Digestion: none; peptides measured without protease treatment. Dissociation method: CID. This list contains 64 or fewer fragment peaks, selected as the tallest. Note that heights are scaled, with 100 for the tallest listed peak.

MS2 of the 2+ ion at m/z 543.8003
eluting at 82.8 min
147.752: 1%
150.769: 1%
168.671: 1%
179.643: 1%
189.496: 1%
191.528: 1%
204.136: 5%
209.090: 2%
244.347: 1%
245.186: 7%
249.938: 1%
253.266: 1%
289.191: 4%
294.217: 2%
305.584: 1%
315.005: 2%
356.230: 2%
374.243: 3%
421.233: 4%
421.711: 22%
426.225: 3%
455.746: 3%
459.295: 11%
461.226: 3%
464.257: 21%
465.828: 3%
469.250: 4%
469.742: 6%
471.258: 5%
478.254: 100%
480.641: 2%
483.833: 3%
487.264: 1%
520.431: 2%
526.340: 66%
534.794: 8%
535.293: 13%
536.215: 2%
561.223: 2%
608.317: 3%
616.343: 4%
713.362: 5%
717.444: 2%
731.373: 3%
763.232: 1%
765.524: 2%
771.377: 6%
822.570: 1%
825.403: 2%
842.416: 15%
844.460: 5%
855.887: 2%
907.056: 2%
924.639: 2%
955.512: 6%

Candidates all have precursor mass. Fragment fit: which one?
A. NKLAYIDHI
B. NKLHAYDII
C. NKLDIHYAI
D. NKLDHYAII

NKLDHYAII (D). Matched b and y ions by option: 5 for A, 8 for B, 7 for C and 12 for D.

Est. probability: 99%
Ions assigned:
y2 +II 245.186
y5 +HYA 616.343
y6 +D 731.373
y7 +L 844.460
b3 +NKL 356.230
b4 +D 471.258
b5 +H 608.317
b6 +Y 771.377
b7 +A 842.416
b7^2 421.711
b8 +I 955.512
b8^2 478.254
y6-18 713.362
b8-18^2 469.250
b8-17^2 469.742
prec-18^2 534.794
prec-17^2 535.293